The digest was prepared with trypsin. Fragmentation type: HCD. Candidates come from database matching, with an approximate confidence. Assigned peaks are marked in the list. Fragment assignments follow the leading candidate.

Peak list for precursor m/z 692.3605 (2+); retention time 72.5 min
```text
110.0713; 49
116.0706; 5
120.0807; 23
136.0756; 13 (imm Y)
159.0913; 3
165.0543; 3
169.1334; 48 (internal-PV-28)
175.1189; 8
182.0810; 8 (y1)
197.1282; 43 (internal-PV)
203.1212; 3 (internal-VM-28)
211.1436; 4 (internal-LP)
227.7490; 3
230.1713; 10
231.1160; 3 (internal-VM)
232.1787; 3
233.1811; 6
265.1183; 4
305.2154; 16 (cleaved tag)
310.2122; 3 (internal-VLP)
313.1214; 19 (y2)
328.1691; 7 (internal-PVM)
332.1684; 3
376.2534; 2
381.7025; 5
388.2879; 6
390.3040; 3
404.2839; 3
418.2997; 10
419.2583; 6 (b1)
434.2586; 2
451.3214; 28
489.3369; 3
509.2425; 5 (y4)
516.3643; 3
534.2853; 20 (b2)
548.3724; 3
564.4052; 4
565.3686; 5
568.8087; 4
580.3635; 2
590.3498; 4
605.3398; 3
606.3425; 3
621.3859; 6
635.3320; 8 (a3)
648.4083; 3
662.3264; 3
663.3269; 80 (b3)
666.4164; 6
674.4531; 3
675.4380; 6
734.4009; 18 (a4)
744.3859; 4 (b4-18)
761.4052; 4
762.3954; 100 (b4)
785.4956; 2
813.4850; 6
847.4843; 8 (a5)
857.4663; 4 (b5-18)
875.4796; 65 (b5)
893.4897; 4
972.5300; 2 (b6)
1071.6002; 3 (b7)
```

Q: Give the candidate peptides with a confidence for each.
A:
* [+304.2071]-NDEVLPVMY [0.99]

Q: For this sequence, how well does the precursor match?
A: Using the theoretical m/z of 692.3611, one obtains an error of -0.9 ppm.

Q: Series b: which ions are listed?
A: b1, b2, b3, b4, b5, b6 and b7.